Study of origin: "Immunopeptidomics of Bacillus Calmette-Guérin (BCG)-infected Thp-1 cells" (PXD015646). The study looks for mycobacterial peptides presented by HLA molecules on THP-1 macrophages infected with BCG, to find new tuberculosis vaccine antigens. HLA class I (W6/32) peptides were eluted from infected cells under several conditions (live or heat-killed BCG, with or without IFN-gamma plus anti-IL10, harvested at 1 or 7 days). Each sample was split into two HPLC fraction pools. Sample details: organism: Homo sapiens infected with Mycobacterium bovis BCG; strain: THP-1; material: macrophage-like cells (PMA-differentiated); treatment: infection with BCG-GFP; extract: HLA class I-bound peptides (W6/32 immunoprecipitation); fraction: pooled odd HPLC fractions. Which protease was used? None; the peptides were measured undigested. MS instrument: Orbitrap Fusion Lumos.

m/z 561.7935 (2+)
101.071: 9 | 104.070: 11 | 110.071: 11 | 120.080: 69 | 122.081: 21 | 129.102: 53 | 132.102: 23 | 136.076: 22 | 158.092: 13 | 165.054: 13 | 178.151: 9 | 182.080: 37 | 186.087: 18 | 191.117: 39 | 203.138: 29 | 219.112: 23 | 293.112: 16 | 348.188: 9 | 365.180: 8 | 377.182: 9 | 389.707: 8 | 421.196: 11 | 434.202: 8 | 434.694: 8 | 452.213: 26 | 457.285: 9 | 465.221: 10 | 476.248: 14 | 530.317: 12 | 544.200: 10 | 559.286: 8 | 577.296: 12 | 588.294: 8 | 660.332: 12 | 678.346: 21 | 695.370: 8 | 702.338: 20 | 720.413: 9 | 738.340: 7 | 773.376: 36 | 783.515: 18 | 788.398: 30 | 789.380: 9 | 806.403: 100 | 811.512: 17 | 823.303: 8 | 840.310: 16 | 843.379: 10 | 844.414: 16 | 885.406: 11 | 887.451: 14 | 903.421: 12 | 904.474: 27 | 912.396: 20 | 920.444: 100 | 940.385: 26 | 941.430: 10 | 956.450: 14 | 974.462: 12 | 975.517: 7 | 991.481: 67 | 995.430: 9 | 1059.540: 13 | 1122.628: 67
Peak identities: 132.102 y1 +L, 203.138 y2 +A, 904.474 y8, 975.517 y9 +A, 219.112 b2 +FA, 476.248 b4 +KE, 577.296 b5 +T, 678.346 b6 +T, 806.403 b7 +Q, 920.444 b8 +N, 991.481 b9 +A, 887.451 y8-NH3, 559.286 b5-H2O, 660.332 b6-H2O, 788.398 b7-H2O, 789.380 b7-NH3, 903.421 b8-NH3, 452.213 b8-NH3^2, 974.462 b9-NH3, 191.117 a2, 158.092 NA-CO internal, 186.087 NA internal, 101.071 immonium Q, 120.080 immonium F
Proposed peptide: FAKETTQNAL (prob. 99%)
Chemical formula: C49H79N13O17; Calculated mass: 1121.5717 Da; Precursor error: +0.7 ppm; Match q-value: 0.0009; Protein: MAP kinase-activated protein kinase 3 (MAPKAPK3, Q16644); Residues: 190-199; Order taken from the database: K3-E4